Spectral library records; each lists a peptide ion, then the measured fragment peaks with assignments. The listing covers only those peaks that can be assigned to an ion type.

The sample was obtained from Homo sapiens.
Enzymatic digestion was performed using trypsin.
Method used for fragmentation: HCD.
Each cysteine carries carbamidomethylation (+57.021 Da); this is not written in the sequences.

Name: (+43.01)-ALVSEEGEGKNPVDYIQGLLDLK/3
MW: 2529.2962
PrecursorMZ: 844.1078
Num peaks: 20
129.102 31 y1-H2O
136.076 25 Imm-Y
147.113 12 y1
200.139 9 a2
228.134 100 b2
260.197 41 y2
299.171 8 IQG internal
311.171 7 NPV internal
312.157 14 PVD internal
315.166 9 EGK internal
327.203 38 b3
375.224 16 y3
396.225 12 b4-H2O
488.308 18 y4
658.415 35 y6
769.447 16 y7-NH3
786.474 23 y7
1062.629 15 y9
1157.547 34 b11
1177.654 26 y10
Match confidence: high

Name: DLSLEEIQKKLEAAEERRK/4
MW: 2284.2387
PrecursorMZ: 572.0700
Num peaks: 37
129.103 7 y1-H2O
147.113 1 y1
201.124 100 a2
215.139 3 LE-CO internal
229.119 21 b2
230.162 3 y3 2+
243.134 1 LE internal
259.093 1 EE internal
294.682 6 y4 2+
298.140 6 b3-H2O
316.150 5 b3
330.166 3 SLE internal
411.224 1 b4-H2O
430.242 4 y7 2+
459.211 1 SLEE internal
494.762 1 y8 2+
515.040 5 y17 4+
515.290 2 y17 4+ isotope
533.651 1 y13 3+
543.310 2 y18 4+
543.562 3 y18 4+ isotope
551.303 3 y9 2+
551.805 4 y9 2+ isotope
567.567 7 precursor-H2O 4+
567.813 5 precursor-NH3 4+
576.664 10 y14 3+
619.678 27 y15 3+
657.374 22 y16 3+
679.396 4 y11 2+
686.384 85 y17 3+
734.920 1 y12-NH3 2+
743.432 9 y12 2+
799.971 5 y13 2+
800.474 7 y13 2+ isotope
864.492 7 y14 2+
920.507 1 y15-NH3 2+
929.014 11 y15 2+
Match confidence: high

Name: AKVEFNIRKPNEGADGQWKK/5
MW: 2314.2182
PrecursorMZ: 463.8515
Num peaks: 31
101.071 3 Imm-Q
102.055 4 Imm-E
120.081 10 Imm-F
129.102 100 y1-H2O
130.086 6 y1-NH3
147.113 9 y1
159.092 10 Imm-W
183.113 4 b2-NH3
200.139 10 b2
275.208 4 y2
286.663 3 y4-NH3 2+
299.208 2 b3
323.687 12 y5 2+
445.230 2 y8 2+
449.644 3 y19 5+
449.844 5 y19 5+ isotope
450.045 3 y19 5+ 2nd isotope
450.245 2 y19 5+ 3rd isotope
460.447 3 precursor-NH3 5+
460.647 5 precursor-NH3 5+ isotope
460.847 3 precursor-NH3 5+ 2nd isotope
461.048 2 precursor-NH3 5+ 3rd isotope
461.288 8 y3
505.263 6 y13 3+
557.294 4 b15 3+
580.977 3 y15 3+
630.000 15 y16 3+
646.367 2 y5
673.014 13 y17 3+
761.398 1 y6
889.456 2 y8
Match confidence: high